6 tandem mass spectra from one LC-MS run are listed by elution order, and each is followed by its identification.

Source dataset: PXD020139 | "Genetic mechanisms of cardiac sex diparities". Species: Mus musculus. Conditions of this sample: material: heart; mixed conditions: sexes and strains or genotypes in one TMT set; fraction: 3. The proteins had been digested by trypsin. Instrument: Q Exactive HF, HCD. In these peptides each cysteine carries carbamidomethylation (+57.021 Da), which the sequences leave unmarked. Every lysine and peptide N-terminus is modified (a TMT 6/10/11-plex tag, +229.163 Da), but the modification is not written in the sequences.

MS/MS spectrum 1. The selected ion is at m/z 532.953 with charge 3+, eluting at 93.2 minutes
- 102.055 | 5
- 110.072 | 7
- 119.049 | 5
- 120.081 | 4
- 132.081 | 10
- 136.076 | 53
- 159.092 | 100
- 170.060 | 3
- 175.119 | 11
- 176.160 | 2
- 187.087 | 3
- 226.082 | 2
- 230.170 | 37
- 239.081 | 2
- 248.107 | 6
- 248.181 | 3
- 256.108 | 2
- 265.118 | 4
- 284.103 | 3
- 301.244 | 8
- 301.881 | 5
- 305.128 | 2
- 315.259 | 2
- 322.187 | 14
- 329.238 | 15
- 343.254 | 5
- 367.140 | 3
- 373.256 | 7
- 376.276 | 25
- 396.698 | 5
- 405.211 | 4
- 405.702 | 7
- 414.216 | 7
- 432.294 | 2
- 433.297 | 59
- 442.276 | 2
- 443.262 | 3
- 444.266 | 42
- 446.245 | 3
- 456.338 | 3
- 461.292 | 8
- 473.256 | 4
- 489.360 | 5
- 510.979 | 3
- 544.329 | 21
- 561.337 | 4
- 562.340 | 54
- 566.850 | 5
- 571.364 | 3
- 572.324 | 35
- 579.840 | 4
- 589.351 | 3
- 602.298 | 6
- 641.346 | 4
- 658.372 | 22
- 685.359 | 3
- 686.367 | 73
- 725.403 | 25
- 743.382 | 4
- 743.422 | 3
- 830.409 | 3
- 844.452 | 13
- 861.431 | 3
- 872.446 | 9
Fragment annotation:
| m/z | ion |
|---|---|
| 376.276 | y1 +K |
| 433.297 | y2 +G |
| 562.340 | y3 +E |
| 725.403 | y4 +Y |
| 329.238 | b1 +V |
| 444.266 | b2 +D |
| 572.324 | b3 +Q |
| 686.367 | b4 +N |
| 872.446 | b5 +W |
| 301.244 | a1 |
| 544.329 | a3 |
| 658.372 | a4 |
| 844.452 | a5 |
| 102.055 | immonium E |
| 136.076 | immonium Y |
| 159.092 | immonium W |
| 230.170 | whole tag |
First choice: VDQNWYEGK
Confidence in the match: firm
Alternatives: n/a
Bonds covered: 8 of 8 | Protein match: Sorbin and SH3 domain-containing protein 2 (Sorbs2, Q3UTJ2) | Observed mass: 1595.837 Da

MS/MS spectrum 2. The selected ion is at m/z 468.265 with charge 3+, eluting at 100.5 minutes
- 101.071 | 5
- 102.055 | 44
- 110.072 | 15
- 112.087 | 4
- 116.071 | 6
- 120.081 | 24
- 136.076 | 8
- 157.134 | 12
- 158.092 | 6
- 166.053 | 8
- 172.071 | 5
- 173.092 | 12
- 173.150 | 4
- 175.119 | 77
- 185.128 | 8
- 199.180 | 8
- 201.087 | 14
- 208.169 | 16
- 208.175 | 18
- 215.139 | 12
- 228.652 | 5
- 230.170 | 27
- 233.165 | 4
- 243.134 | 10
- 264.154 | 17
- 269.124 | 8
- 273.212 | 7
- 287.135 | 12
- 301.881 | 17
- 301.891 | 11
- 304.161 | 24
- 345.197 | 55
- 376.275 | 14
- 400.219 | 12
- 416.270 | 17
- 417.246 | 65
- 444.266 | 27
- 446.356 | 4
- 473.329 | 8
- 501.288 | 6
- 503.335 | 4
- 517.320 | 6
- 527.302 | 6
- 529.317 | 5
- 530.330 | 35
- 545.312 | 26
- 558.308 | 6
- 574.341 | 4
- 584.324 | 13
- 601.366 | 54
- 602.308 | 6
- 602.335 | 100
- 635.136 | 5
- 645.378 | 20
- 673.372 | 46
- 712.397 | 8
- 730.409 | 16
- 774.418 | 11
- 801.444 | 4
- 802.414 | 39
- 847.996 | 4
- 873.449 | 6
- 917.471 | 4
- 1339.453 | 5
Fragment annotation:
| m/z | ion |
|---|---|
| 175.119 | y1 +R |
| 304.161 | y2 +E |
| 417.246 | y3 +L |
| 530.330 | y4 +L |
| 601.366 | y5 +A |
| 730.409 | y6 +E |
| 801.444 | y7 +A |
| 345.197 | b1 +D |
| 444.266 | b2 +V |
| 545.312 | b3 +T |
| 602.335 | b4 +G |
| 673.372 | b5 +A |
| 802.414 | b6 +E |
| 873.449 | b7 +A |
| 158.092 | y1-17 |
| 287.135 | y2-17 |
| 400.219 | y3-17 |
| 712.397 | y6-18 |
| 527.302 | b3-18 |
| 584.324 | b4-18 |
| 416.270 | a2 |
| 517.320 | a3 |
| 574.341 | a4 |
| 645.378 | a5 |
| 774.418 | a6 |
| 157.134 | internal AL-28 |
| 173.092 | internal AE-28 |
| 185.128 | internal AL |
| 201.087 | internal AE |
| 215.139 | internal LE-28 |
| 243.134 | internal LE |
| 102.055 | immonium E |
| 112.087 | immonium R-17 |
| 230.170 | whole tag |
First choice: DVTGAEALLER
Confidence in the match: firm
Alternatives: n/a
Bonds covered: 10 of 10 | Protein match: Spectrin alpha chain, non-erythrocytic 1 (Sptan1, P16546) | Observed mass: 1401.773 Da

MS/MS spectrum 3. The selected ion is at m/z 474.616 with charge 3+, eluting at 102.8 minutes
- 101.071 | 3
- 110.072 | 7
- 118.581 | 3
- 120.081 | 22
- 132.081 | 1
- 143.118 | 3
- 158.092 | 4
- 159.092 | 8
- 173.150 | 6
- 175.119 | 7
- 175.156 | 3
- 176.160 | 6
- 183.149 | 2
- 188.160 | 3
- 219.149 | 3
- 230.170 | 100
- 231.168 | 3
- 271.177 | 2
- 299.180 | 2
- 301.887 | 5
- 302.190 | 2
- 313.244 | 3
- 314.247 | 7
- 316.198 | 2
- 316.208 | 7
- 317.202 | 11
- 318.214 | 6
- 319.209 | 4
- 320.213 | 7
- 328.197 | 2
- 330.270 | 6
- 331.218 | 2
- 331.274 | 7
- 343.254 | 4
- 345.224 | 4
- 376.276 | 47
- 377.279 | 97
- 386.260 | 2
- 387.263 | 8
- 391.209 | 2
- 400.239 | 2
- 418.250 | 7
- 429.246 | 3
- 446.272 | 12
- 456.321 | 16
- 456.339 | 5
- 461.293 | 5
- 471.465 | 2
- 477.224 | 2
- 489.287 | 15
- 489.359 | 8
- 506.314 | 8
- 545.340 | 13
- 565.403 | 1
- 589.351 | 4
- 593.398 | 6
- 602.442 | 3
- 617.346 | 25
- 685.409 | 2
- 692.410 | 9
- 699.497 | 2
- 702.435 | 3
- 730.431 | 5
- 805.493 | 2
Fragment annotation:
| m/z | ion |
|---|---|
| 175.119 | y1 +R |
| 345.224 | y3 +GI |
| 446.272 | y4 +T |
| 545.340 | y5 +V |
| 692.410 | y6 +F |
| 805.493 | y7 +L |
| 331.218 | b1 +T |
| 418.250 | b2 +S |
| 489.287 | b3 +A |
| 617.346 | b4 +Q |
| 730.431 | b5 +L |
| 158.092 | y1-17 |
| 271.177 | y2-17 |
| 328.197 | y3-17 |
| 429.246 | y4-17 |
| 400.239 | b2-18 |
| 461.293 | a3 |
| 589.351 | a4 |
| 702.435 | a5 |
| 101.071 | immonium Q |
| 120.081 | immonium F |
| 230.170 | whole tag |
First choice: TSAQLFVTGIR
Confidence in the match: firm
Alternatives: n/a
Bonds covered: 9 of 10 | Protein match: Titin (Ttn, A2ASS6) | Observed mass: 1420.826 Da

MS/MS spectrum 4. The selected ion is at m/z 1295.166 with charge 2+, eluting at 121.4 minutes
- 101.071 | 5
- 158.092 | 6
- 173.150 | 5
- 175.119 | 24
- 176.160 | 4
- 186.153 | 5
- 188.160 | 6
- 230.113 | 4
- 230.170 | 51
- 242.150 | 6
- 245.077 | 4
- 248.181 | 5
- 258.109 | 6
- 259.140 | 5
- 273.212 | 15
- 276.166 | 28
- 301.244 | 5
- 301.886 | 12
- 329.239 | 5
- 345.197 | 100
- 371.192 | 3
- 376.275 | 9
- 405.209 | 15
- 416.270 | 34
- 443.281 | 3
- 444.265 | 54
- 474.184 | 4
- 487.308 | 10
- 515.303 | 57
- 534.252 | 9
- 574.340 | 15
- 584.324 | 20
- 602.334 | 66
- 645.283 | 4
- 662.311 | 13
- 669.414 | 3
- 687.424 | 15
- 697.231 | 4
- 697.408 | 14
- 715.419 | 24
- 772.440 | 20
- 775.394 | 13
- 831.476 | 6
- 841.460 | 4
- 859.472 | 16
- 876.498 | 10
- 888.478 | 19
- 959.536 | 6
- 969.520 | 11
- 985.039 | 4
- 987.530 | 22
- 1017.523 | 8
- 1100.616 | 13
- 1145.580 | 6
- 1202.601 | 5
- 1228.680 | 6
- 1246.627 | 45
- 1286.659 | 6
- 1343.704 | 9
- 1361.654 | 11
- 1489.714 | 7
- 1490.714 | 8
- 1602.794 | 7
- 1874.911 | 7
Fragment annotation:
| m/z | ion |
|---|---|
| 175.119 | y1 +R |
| 276.166 | y2 +T |
| 405.209 | y3 +E |
| 534.252 | y4 +E |
| 662.311 | y5 +Q |
| 775.394 | y6 +L |
| 888.478 | y7 +L |
| 1017.523 | y8 +E |
| 1145.580 | y9 +Q |
| 1246.627 | y10 +T |
| 1361.654 | y11 +D |
| 1489.714 | y12 +Q |
| 1602.794 | y13 +L |
| 1874.911 | y16 +GSQ |
| 345.197 | b1 +D |
| 444.265 | b2 +V |
| 515.303 | b3 +A |
| 602.334 | b4 +S |
| 715.419 | b5 +L |
| 772.440 | b6 +G |
| 859.472 | b7 +S |
| 987.530 | b8 +Q |
| 1100.616 | b9 +L |
| 1228.680 | b10 +Q |
| 1343.704 | b11 +D |
| 158.092 | y1-17 |
| 259.140 | y2-17 |
| 645.283 | y5-17 |
| 584.324 | b4-18 |
| 697.408 | b5-18 |
| 841.460 | b7-18 |
| 969.520 | b8-18 |
| 416.270 | a2 |
| 487.308 | a3 |
| 574.340 | a4 |
| 687.424 | a5 |
| 831.476 | a7 |
| 959.536 | a8 |
| 1286.659 | parent-17^2 |
| 230.113 | internal TQ |
| 242.150 | internal QL |
| 258.109 | internal QE |
| 371.192 | internal QEL |
| 474.184 | internal DTQE |
| 101.071 | immonium Q |
| 230.170 | whole tag |
| 1490.714 | y12+i |
First choice: DVASLGSQLQDTQELLQEETR
Confidence in the match: firm
Alternatives: n/a
Bonds covered: 20 of 20 | Protein match: Myosin-11 (Myh11, O08638) | Observed mass: 2588.317 Da

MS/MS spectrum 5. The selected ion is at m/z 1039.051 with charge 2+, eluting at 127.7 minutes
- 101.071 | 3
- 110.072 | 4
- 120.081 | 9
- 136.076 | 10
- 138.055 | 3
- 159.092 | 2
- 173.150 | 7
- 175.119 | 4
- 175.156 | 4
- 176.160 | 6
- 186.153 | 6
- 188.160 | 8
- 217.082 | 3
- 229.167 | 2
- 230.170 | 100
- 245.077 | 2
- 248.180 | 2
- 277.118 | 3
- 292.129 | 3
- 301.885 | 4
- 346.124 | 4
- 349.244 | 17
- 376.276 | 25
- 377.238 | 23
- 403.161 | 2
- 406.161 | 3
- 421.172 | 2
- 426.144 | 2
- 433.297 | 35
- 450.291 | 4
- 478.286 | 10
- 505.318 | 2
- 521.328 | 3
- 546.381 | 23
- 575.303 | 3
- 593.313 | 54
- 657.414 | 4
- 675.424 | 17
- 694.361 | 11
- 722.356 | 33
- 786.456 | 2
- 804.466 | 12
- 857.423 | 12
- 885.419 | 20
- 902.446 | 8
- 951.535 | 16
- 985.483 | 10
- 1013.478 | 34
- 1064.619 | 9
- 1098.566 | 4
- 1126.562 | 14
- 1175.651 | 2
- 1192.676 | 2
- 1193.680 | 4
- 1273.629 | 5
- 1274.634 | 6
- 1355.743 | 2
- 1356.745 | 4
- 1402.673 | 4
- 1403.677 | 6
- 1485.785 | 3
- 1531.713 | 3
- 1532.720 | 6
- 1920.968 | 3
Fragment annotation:
| m/z | ion |
|---|---|
| 376.276 | y1 +K |
| 433.297 | y2 +G |
| 546.381 | y3 +L |
| 675.424 | y4 +E |
| 804.466 | y5 +E |
| 951.535 | y6 +F |
| 1064.619 | y7 +L |
| 1192.676 | y8 +Q |
| 1355.743 | y9 +Y |
| 377.238 | b1 +F |
| 478.286 | b2 +T |
| 593.313 | b3 +D |
| 722.356 | b4 +E |
| 885.419 | b5 +Y |
| 1013.478 | b6 +Q |
| 1126.562 | b7 +L |
| 1273.629 | b8 +F |
| 1402.673 | b9 +E |
| 1531.713 | b10 +E |
| 657.414 | y4-18 |
| 786.456 | y5-18 |
| 1175.651 | y8-17 |
| 575.303 | b3-18 |
| 349.244 | a1 |
| 450.291 | a2 |
| 694.361 | a4 |
| 857.423 | a5 |
| 985.483 | a6 |
| 1098.566 | a7 |
| 217.082 | internal TD |
| 245.077 | internal DE |
| 277.118 | internal FE |
| 292.129 | internal YQ |
| 346.124 | internal TDE |
| 403.161 | internal EYQ-18 |
| 406.161 | internal FEE |
| 421.172 | internal EYQ |
| 101.071 | immonium Q |
| 120.081 | immonium F |
| 136.076 | immonium Y |
| 230.170 | whole tag |
| 1274.634 | b8+i |
| 1356.745 | y9+i |
| 1403.677 | b9+i |
| 1532.720 | b10+i |
First choice: FTDEYQLFEELGK
Confidence in the match: firm
Alternatives: n/a
Bonds covered: 12 of 12 | Protein match: Calcium/calmodulin-dependent protein kinase type II subunit delta (Camk2d, Q6PHZ2) | Observed mass: 2076.087 Da

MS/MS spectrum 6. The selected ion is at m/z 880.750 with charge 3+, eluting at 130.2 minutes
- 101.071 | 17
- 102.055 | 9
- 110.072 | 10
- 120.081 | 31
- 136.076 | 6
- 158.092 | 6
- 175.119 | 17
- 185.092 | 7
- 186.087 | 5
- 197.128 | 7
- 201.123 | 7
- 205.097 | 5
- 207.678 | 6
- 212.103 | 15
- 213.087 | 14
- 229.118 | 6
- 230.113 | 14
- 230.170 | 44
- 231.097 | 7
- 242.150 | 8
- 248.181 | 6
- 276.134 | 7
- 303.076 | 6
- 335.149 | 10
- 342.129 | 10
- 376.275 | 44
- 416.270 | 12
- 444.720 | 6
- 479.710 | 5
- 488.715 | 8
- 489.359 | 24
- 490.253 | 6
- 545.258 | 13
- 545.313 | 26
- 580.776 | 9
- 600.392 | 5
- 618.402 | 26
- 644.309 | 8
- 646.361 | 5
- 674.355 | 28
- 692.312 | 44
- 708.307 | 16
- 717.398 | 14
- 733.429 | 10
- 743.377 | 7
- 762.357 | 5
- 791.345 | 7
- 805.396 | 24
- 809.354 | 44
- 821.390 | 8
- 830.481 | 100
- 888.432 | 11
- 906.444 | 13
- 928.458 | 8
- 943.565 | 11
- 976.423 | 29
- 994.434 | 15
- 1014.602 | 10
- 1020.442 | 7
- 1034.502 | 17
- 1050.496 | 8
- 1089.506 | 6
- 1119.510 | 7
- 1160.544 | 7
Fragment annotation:
| m/z | ion |
|---|---|
| 175.119 | y1 +R |
| 335.149 | y2 +C |
| 762.357 | y6 |
| 1020.442 | y8 +EE |
| 1119.510 | y9 +V |
| 708.307 | b4 |
| 821.390 | b5 +L |
| 1050.496 | b7 +TQ |
| 158.092 | y1-17 |
| 644.309 | b4-64 |
| 101.071 | immonium Q |
| 102.055 | immonium E |
| 230.170 | whole tag |
First choice: M(ox)ESDLTQLQTEVEEAVQECR
Confidence in the match: good
Alternatives: n/a
Bonds covered: 8 of 19 | Protein match: Myosin-6 (Myh6, Q02566) | Observed mass: 2639.228 Da